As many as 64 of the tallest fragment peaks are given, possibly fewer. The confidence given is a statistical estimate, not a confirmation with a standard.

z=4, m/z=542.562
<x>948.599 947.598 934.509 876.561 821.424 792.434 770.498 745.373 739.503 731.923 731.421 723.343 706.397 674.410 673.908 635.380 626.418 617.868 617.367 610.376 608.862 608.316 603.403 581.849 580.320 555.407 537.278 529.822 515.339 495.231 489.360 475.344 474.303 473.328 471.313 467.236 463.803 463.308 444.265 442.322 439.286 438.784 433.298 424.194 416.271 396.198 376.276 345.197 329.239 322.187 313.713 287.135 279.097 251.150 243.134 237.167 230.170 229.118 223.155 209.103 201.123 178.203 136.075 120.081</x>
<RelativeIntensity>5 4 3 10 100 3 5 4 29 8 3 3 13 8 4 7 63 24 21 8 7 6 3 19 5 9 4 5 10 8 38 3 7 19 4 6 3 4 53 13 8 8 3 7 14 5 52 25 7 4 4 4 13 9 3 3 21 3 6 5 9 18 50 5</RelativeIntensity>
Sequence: (tmt)-DVVYDIASQAHLHLK(tmt)
How sure: 99%
Lower-ranked matches: none
Molecular formula: C93[13C]8H161N23[15N]2O27
Calculated mass: 2166.2203 Da
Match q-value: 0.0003
Protein match: NADH dehydrogenase (ubiquinone) complex I, assembly factor 6 (Ndufaf6, A2AIL4)
Residues: 257-271
Order not fixed by the main ion series: V3-Y4, S8-Q9
Annotation:
m/z 821.424: b5
m/z 626.418: y3
m/z 444.265: b2
m/z 376.276: y1
m/z 136.075: immonium Y
m/z 489.360: y2
m/z 739.503: y4
m/z 345.197: b1
m/z 617.868: y9++ isotope
m/z 230.170: cleaved tag
m/z 617.367: y9++
m/z 581.849: y8++
m/z 416.271: a2
m/z 279.097: internal YD
m/z 706.397: b4
m/z 515.339: a3
m/z 876.561: y5
m/z 251.150: internal HL
m/z 201.123: internal DI-CO
m/z 439.286: y5++ isotope
m/z 438.784: y5++
m/z 424.194: internal SQAH
m/z 474.303: y6++
m/z 223.155: internal HL-CO
m/z 529.822: y7-NH3++
m/z 209.103: internal AH
m/z 948.599: y6 isotope
m/z 287.135: internal ASQ
m/z 947.598: y6
m/z 673.908: y10++
m/z 322.187: internal AHL
m/z 313.713: y3++
m/z 229.118: internal DI
m/z 934.509: b6
m/z 731.421: y11++

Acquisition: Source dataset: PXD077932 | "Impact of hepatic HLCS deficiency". The biological source of the sample is Mus musculus. Recorded for this sample: run type: fraction series; material: liver; genotype: Hlcs floxed; time: 24 h fasted; tmt mix: eGFP-injected control and iCre-injected Hlcs liver knockout; fraction: 9. Enzymatic digestion was performed using trypsin. Data were collected with HCD fragmentation on Orbitrap Fusion Lumos.